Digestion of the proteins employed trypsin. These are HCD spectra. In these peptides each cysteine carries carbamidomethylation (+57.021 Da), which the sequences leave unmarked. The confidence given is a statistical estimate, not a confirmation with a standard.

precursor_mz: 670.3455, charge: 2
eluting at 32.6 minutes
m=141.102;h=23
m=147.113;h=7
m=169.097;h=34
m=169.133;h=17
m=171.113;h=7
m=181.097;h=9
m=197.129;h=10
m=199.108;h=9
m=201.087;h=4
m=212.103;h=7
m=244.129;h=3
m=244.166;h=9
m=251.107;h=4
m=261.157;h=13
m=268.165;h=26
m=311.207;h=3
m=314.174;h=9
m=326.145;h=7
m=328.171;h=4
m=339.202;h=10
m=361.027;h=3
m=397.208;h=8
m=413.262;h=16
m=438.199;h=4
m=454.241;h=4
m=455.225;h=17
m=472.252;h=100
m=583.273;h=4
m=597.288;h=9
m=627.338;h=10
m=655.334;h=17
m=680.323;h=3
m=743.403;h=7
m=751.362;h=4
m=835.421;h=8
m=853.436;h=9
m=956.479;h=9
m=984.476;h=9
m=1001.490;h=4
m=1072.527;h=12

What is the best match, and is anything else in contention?
APVAEEATVPNNK (confidence 0.99)

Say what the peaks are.
147.113 (y1), 261.157 (y2), 472.252 (y4), 743.403 (y7), 1001.490 (y9), 1072.527 (y10), 169.097 (b2), 268.165 (b3), 339.202 (b4), 597.288 (b6), 244.129 (y2-NH3), 454.241 (y4-H2O), 455.225 (y4-NH3), 328.171 (y6-NH3++), 751.362 (b8-H2O), 141.102 (a2), 311.207 (a4), 169.133 (internal PV-CO), 171.113 (internal VA), 197.129 (internal PV), 201.087 (internal AE), 212.103 (internal PN), 326.145 (internal PNN), 397.208 (internal PVAE)

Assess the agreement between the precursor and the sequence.
Calculated m/z: 670.3462; error: -1.1 ppm.

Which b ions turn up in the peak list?
b2, b3, b4 and b6.

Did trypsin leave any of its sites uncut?
None present.

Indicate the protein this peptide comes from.
L-lactate dehydrogenase (LDHB, A0A3Q2LJK9), residues 67 to 79.